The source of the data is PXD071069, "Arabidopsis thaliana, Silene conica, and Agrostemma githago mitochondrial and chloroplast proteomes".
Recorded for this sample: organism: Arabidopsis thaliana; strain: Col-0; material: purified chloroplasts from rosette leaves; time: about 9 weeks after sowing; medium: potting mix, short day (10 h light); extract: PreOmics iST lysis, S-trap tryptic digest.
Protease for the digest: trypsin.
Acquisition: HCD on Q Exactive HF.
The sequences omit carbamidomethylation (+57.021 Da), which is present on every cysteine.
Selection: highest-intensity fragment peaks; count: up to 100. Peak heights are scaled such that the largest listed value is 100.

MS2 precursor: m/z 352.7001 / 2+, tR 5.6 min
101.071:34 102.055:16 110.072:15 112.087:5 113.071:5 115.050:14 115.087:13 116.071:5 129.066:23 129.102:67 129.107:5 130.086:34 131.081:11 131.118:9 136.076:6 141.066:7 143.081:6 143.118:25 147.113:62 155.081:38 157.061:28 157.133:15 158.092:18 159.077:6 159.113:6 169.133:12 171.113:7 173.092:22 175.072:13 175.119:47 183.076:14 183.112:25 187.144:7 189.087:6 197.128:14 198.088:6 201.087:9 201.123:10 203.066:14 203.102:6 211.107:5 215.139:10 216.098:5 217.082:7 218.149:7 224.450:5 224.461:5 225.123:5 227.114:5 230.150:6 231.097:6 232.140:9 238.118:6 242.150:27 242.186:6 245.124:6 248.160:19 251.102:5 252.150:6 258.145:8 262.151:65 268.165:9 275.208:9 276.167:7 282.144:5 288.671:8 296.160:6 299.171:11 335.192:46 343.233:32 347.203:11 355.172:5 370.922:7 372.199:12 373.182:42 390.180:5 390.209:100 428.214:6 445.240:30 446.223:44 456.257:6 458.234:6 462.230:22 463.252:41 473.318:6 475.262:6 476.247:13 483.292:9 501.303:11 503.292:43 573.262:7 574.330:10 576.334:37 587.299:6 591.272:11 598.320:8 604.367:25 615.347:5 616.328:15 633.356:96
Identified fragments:
633.356	y6
129.102	y1-H2O
147.113	y1
335.192	y3
446.223	y4-NH3
463.252	y4
576.334	y5
101.071	a2
130.086	y1-NH3
445.240	y4-H2O
242.150	b3
129.066	b2
248.160	y2
616.328	y6-NH3
299.171	int GLQ
288.671	y5++
230.150	y2-H2O
615.347	y6-H2O
Top hit: AGLQSTK (prob. 99%)
Share of listed intensity explained: 36% | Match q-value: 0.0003 | Residues whose order the peaks leave open: none